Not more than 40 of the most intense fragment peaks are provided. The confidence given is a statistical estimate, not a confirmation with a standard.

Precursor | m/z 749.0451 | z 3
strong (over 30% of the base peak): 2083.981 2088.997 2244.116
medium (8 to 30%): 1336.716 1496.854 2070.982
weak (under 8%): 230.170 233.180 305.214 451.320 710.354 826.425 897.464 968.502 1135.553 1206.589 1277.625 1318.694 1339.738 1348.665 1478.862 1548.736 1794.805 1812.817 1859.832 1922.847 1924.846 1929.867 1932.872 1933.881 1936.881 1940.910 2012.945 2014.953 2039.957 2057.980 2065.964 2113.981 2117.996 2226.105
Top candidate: (+304.21)-GTSFEAAAASGGSASSEK(+304.21), carrying a sodium ion in place of a proton (+21.982 Da) at an undetermined site (0.40); anything else (0.60)
Observed mass: 2244.113 Da
What each peak is:
826.425,b5
1135.553,y9
897.464,b6
1794.805,b17
1206.589,y10
451.320,y1
1277.625,y11
968.502,b7
1348.665,y12
710.354,y13^2+
1548.736,y14
305.214,whole tag

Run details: The sample material stems from Rattus norvegicus. Sample details: material: hippocampus; time: young adult (8 weeks old at start); tmt mix: ethanol gavage and water gavage rats; fraction: 21. The proteins underwent trypsin digestion. The spectra were recorded on Q Exactive HF.